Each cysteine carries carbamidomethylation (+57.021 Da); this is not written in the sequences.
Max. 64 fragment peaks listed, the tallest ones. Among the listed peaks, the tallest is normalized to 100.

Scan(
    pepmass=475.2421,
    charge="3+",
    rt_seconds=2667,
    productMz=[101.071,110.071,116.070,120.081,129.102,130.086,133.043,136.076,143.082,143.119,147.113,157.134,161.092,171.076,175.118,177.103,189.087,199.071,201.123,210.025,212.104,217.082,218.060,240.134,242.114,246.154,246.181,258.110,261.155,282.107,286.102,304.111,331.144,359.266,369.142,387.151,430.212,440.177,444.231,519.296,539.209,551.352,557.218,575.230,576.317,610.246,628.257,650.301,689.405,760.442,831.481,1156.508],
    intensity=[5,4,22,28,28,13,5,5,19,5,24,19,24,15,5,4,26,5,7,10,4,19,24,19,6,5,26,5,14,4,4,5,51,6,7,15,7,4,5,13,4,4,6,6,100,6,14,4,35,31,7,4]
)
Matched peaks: 147.113 y_1 +K | 246.181 y_2 +V | 359.266 y_3 +L | 519.296 y_4 +C | 576.317 y_5 +G | 689.405 y_6 +L | 760.442 y_7 +A | 831.481 y_8 +A | 189.087 b_2 +ST | 129.102 y_1-H2O | 130.086 y_1-NH3 | 171.076 b_2-H2O | 258.110 b_3-H2O | 387.151 b_4-H2O | 575.230 b_6-H2O | 161.092 a_2 | 143.082 int AA | 199.071 int SE-H2O | 217.082 int SE | 218.060 int GC | 286.102 int SES-H2O | 304.111 int SES | 331.144 int LGC | 430.212 int GCLV | 444.231 int LGCL | 133.043 immonium C(cam)
ID: STSESTAALGCLVK, very high
PTMs: only the fixed ones
Mass error: +1.4 ppm
Observed mass: 1422.704 Da

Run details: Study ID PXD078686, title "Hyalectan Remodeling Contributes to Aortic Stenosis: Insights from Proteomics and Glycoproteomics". Source species: Homo sapiens. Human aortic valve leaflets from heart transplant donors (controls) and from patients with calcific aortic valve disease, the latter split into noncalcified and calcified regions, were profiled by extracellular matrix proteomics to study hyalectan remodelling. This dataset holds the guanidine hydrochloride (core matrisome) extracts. Sample conditions: material: aortic valve leaflet; extract: 4 M guanidine hydrochloride extract (core matrisome), deglycosylated. Enzyme: trypsin. Tandem mass spectra were obtained on Q Exactive HF by means of HCD fragmentation.